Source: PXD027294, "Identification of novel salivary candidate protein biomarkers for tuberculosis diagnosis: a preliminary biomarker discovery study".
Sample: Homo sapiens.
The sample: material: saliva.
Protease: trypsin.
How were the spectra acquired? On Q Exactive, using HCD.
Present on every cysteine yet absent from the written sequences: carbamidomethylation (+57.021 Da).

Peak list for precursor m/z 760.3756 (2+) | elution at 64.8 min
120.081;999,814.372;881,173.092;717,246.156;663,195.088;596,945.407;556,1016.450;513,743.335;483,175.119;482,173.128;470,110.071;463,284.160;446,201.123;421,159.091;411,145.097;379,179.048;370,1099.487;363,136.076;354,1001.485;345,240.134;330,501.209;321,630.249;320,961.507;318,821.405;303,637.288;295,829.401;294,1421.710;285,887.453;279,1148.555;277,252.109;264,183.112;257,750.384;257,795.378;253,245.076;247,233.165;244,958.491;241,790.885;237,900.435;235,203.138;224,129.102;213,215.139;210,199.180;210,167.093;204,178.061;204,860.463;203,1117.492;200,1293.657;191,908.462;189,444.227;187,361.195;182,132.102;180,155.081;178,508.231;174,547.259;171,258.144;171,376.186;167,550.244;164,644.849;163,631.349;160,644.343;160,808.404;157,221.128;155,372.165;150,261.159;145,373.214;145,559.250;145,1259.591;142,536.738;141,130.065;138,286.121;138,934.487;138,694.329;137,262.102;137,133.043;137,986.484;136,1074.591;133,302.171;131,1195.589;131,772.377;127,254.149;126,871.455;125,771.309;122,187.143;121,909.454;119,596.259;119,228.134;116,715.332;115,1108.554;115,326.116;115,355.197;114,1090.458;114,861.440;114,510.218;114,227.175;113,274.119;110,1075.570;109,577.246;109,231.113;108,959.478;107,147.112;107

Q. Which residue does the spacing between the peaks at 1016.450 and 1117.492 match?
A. Measured gap 101.042 versus residue mass 101.048: a match to threonine (T).

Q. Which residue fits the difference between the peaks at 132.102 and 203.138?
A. Taking the difference yields 71.036, in agreement with alanine (A), residue mass 71.037.

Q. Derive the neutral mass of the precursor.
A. Neutral mass = 2 × (m/z − 1.00728) = 1518.737 Da.

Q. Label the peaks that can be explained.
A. y1 = 132.102, y2 = 203.138, b3 = 372.165, b4 = 501.209, b5 = 630.249, b6 = 743.335, b7 = 814.372, b8 = 945.407, b9 = 1016.450, b10 = 1117.492, b10^2 = 559.250, b10-H2O = 1099.487, b10-H2O^2 = 550.244, int. AMA = 274.119, int. TVT-H2O = 284.160, int. TVT = 302.171, Imm-H = 110.071, Imm-F = 120.081

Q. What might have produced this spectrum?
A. FSHEEIAMATVTAL
Confidence in the match: 0.99

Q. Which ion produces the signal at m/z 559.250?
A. Ion: b10^2. m/z: 559.250. Corresponds to the first 10 residues (FSHEEIAMAT), charge 2+.

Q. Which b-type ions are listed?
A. b3, b4, b5, b6, b7, b8, b9 and b10.

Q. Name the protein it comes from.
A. Fructose-bisphosphate aldolase A (ALDOA, P04075), residues 244 to 257.